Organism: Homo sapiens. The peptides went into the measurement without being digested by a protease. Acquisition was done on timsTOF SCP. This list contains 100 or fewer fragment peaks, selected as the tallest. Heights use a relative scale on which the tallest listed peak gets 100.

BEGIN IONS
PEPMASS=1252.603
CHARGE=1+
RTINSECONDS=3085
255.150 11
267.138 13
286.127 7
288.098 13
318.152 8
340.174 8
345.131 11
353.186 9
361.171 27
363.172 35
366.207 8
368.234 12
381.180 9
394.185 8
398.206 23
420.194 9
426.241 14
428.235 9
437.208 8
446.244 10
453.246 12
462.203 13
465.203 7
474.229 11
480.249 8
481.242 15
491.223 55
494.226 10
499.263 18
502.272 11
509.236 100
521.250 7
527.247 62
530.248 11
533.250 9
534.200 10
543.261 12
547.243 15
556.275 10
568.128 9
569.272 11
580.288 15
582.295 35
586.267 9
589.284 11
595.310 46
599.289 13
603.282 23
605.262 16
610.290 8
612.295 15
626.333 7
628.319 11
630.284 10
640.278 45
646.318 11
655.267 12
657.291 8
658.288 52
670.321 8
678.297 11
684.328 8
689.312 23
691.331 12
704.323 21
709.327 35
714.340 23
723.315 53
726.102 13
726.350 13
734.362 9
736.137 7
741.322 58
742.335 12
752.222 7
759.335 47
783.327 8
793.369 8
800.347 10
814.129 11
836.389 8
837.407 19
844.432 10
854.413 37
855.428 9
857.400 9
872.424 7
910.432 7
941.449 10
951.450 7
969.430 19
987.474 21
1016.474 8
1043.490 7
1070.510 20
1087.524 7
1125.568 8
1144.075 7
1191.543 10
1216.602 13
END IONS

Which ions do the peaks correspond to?
m/z 267.138: y2 +TF
m/z 381.180: y3 +N
m/z 595.310: y5 +TL
m/z 726.350: y6 +M
m/z 854.413: y7 +Q
m/z 527.247: b5
m/z 658.288: b6 +M
m/z 759.335: b7 +T
m/z 872.424: b8 +L
m/z 1087.524: b10 +NT
m/z 363.172: y3-H2O
m/z 709.327: y6-NH3
m/z 836.389: y7-H2O
m/z 509.236: b5-H2O
m/z 640.278: b6-H2O
m/z 741.322: b7-H2O
m/z 969.430: b9-NH3
m/z 844.432: a8
m/z 398.206: internal PATQ
m/z 462.203: internal TQMT
m/z 742.335: b7-H2O iso1
m/z 855.428: y7 iso1

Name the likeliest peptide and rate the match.
EPATQMTLNTF
Conf.: 0.99

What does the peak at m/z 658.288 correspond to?
m/z 658.288: b6, the first 6 residues (EPATQM), charge 1+.